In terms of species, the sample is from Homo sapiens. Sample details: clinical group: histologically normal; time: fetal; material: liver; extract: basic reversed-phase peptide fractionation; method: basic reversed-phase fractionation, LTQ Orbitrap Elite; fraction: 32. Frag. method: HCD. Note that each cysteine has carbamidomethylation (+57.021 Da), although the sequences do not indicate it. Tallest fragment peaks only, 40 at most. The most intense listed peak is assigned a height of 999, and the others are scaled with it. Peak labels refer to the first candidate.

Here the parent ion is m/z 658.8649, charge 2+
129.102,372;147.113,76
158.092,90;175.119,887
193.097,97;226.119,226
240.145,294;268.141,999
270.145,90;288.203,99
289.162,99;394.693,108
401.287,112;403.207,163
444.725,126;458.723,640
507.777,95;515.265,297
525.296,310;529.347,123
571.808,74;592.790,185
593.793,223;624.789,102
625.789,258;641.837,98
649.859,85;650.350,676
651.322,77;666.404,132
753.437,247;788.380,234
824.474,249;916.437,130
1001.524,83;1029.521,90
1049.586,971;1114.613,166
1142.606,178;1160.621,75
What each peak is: 175.119 y1, 288.203 y2, 401.287 y3, 529.347 y4, 666.404 y5, 753.437 y6, 824.474 y7, 1049.586 y9, 525.296 y9++, 268.141 b2, 651.322 b6, 788.380 b7, 394.693 b7++, 916.437 b8, 458.723 b8++, 1029.521 b9, 515.265 b9++, 1142.606 b10, 571.808 b10++, 158.092 y1-NH3, 240.145 a2, 1001.524 a9, 1114.613 a10, 649.859 precursor-H2O++, 650.350 precursor-NH3++, 226.119 internal PQ
Leading candidate: [Gln->pyro-Glu]-QRPQASHQLLR
ID confidence: 99%
Theoretical neutral mass: 1315.7109 Da
Matched intensity: 79%
Protein: Uroporphyrinogen decarboxylase (UROD, P06132)
Location: 183-193
Protein's organism: Homo sapiens
Observed mass: 1315.715 Da